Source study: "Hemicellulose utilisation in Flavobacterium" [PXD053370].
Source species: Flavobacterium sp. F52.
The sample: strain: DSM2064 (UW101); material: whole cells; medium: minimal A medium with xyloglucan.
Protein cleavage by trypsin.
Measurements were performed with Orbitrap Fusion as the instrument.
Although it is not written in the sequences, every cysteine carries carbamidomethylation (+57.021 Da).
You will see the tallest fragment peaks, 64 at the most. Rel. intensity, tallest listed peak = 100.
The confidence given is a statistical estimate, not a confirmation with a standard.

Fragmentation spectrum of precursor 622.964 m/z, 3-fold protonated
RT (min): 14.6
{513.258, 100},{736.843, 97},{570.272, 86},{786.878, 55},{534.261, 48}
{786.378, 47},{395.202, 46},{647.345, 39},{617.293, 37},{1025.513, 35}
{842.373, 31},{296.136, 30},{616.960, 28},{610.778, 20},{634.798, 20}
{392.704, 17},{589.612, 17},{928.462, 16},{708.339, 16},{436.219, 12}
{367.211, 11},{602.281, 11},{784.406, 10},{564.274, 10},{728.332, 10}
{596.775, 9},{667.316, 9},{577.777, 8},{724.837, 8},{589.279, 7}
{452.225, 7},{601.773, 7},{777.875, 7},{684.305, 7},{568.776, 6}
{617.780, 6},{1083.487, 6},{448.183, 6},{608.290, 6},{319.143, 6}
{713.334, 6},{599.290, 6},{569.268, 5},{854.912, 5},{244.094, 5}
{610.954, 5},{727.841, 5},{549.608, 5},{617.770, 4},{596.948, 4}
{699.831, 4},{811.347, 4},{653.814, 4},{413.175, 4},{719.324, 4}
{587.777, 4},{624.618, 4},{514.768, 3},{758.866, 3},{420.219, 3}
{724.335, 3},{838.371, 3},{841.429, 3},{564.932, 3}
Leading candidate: TGHVGFNEPGSHINSGTR
Match confidence: 0.99
PTMs: none
Elemental formula: C78H119N27O27
Explained intensity: 88%
Backbone bonds with an ion: 14 of 17
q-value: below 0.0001
Neutral mass: 1865.870 Da
Residues whose order the peaks leave open: S15-R18
Peak identities: int. NE 244.094, b3 296.136, a4 367.211, y7(2+) 392.704, b4 395.202, b8-NH3(2+) 413.175, y4 420.219, y8(2+) 436.219, int. GFNE 448.183, b5 452.225, y10(2+) 513.258, y5 534.261, y11-H2O(2+) 568.776, y11-NH3(2+) 569.268, y16(3+) 570.272, y11(2+) 577.777, y17(3+) 589.279, b6 599.290, b12-H2O(2+) 601.773, b12(2+) 610.778, precursor-H2O(3+) 616.960, precursor-NH3(3+) 617.293, y12(2+) 634.798, y6 647.345, b13(2+) 667.316, y13-NH3(2+) 699.831, y13(2+) 708.339, b7 713.334, b14(2+) 724.335, y14-H2O(2+) 727.841, y14-NH3(2+) 728.332, y14(2+) 736.843, y15-NH3(2+) 777.875, y7 784.406, y15(2+) 786.378, y15(2+) 13C 786.878, b17-NH3(2+) 838.371, b8 842.373, y16(2+) 854.912, y9 928.462, y10 1025.513, b11 1083.487